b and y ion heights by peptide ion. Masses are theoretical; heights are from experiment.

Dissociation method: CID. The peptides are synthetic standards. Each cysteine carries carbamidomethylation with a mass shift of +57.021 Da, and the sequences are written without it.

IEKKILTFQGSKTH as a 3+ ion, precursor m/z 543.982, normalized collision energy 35
156.077 : 3 y1 | 186.118 : 1 b3++ | 193.113 : 1 y3++ |
243.134 : 12 b2 | 250.166 : 1 b4++ | 257.124 : 8 y2 |
265.140 : 3 y5++ | 329.169 : 5 y6++ | 363.250 : 15 b6++ |
371.229 : 3 b3 | 385.219 : 6 y3 | 402.704 : 19 y7++ |
413.773 : 2 b7++ | 453.227 : 13 y8++ | 472.251 : 7 y4 |
487.308 : 9 b8++ | 499.324 : 6 b4 | 509.769 : 8 y9++ |
529.273 : 33 y5 | 551.337 : 10 b9++ | 566.311 : 9 y10++ |
579.848 : 1 b10++ | 612.408 : 8 b5 | 623.364 : 4 b11++ |
630.359 : 36 y11++ | 657.331 : 8 y6 | 687.411 : 15 b12++ |
694.406 : 98 y12++ | 725.492 : 100 b6 | 737.935 : 27 b13++ |
758.928 : 21 y13++ | 804.400 : 8 y7 | 826.540 : 7 b7 |
905.448 : 8 y8 | 973.608 : 4 b8 | 1018.532 : 2 y9 |
1101.667 : 1 b9 | 1131.616 : 2 y10 | 1158.688 : 1 b10 |
1245.720 : 1 b11 | 1259.711 : 1 y11

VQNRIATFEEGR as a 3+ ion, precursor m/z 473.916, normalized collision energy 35
175.119 : 2 y1 | 181.095 : 1 y3++ | 228.134 : 32 b2 |
232.140 : 19 y2 | 249.643 : 11 b4++ | 306.185 : 14 b5++ |
319.151 : 35 y5++ | 341.703 : 34 b6++ | 342.177 : 34 b3 |
361.183 : 44 y3 | 369.674 : 29 y6++ | 392.227 : 13 b7++ |
405.193 : 6 y7++ | 465.761 : 19 b8++ | 490.226 : 75 y4 |
498.278 : 7 b4 | 530.283 : 19 b9++ | 539.786 : 6 y9++ |
594.804 : 7 b10++ | 596.807 : 100 y10++ | 611.362 : 11 b5 |
623.315 : 2 b11++ | 637.294 : 57 y5 | 660.836 : 41 y11++ |
682.399 : 26 b6 | 738.342 : 48 y6 | 783.447 : 18 b7 |
809.379 : 12 y7 | 922.463 : 1 y8 | 930.516 : 3 b8

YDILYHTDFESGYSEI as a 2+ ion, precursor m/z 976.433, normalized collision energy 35
279.098 : 1 b2 | 348.177 : 13 y3 | 392.182 : 5 b3 |
505.266 : 3 b4 | 511.235 : 6 b8++ | 511.240 : 6 y4 |
568.261 : 6 y5 | 649.290 : 4 b10++ | 655.293 : 23 y6 |
668.329 : 5 b5 | 692.806 : 3 b11++ | 721.317 : 7 b12++ |
724.304 : 5 y12++ | 780.846 : 6 y13++ | 784.336 : 16 y7 |
802.849 : 32 b13++ | 805.388 : 13 b6 | 837.388 : 15 y14++ |
846.365 : 33 b14++ | 894.902 : 5 y15++ | 906.436 : 13 b7 |
910.886 : 100 b15++ | 931.404 : 16 y8 | 1021.463 : 17 b8 |
1046.431 : 3 y9 | 1147.479 : 4 y10 | 1168.531 : 25 b9 |
1284.538 : 12 y11 | 1297.573 : 57 b10 | 1384.606 : 21 b11 |
1441.627 : 9 b12 | 1447.601 : 9 y12 | 1560.685 : 5 y13 |
1604.690 : 46 b13 | 1673.769 : 5 y14 | 1691.722 : 16 b14

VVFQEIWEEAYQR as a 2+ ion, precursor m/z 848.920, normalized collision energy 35
303.178 : 12 y2 | 346.213 : 2 b3 | 398.185 : 1 y6++ |
466.241 : 65 y3 | 474.271 : 5 b4 | 491.225 : 1 y7++ |
537.278 : 50 y4 | 603.314 : 25 b5 | 612.288 : 1 y9++ |
666.321 : 52 y5 | 676.318 : 8 y10++ | 716.398 : 50 b6 |
749.852 : 73 y11++ | 795.363 : 62 y6 | 799.386 : 2 y12++ |
902.477 : 28 b7 | 981.442 : 100 y7 | 1031.520 : 28 b8 |
1094.526 : 39 y8 | 1160.562 : 30 b9 | 1223.569 : 22 y9 |
1231.599 : 42 b10 | 1351.628 : 8 y10 | 1394.663 : 21 b11 |
1498.696 : 6 y11 | 1522.721 : 9 b12 | 1597.765 : 1 y12

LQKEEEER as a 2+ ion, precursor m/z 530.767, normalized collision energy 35
175.119 : 10 y1 | 242.150 : 21 b2 | 304.162 : 27 y2 |
370.245 : 6 b3 | 410.196 : 25 y6++ | 433.204 : 14 y3 |
474.225 : 18 y7++ | 499.287 : 16 b4 | 562.247 : 15 y4 |
628.330 : 14 b5 | 691.289 : 48 y5 | 757.373 : 14 b6 |
819.384 : 100 y6 | 886.415 : 8 b7 | 947.443 : 1 y7

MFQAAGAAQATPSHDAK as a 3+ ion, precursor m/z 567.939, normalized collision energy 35
167.092 : 1 y3++ | 218.150 : 3 y2 | 279.116 : 11 b2 |
279.138 : 11 y5++ | 327.664 : 2 y6++ | 333.177 : 1 y3 |
378.188 : 1 y7++ | 407.175 : 10 b3 | 413.706 : 1 y8++ |
470.236 : 1 y4 | 477.736 : 1 y9++ | 478.212 : 6 b4 |
513.254 : 5 y10++ | 548.773 : 3 y11++ | 549.249 : 13 b5 |
557.268 : 2 y5 | 577.283 : 11 y12++ | 606.270 : 1 b6 |
612.802 : 17 y13++ | 648.321 : 41 y14++ | 654.321 : 10 y6 |
677.308 : 2 b7 | 685.320 : 1 b14++ | 712.350 : 100 y15++ |
742.833 : 3 b15++ | 748.345 : 1 b8 | 755.368 : 4 y7 |
778.352 : 1 b16++ | 785.884 : 34 y16++ | 826.405 : 3 y8 |
876.403 : 1 b9 | 947.440 : 1 b10 | 954.464 : 1 y9 |
1025.501 : 1 y10 | 1048.488 : 1 b11 | 1096.538 : 1 y11 |
1145.541 : 1 b12 | 1153.560 : 1 y12 | 1224.597 : 1 y13 |
1232.573 : 1 b13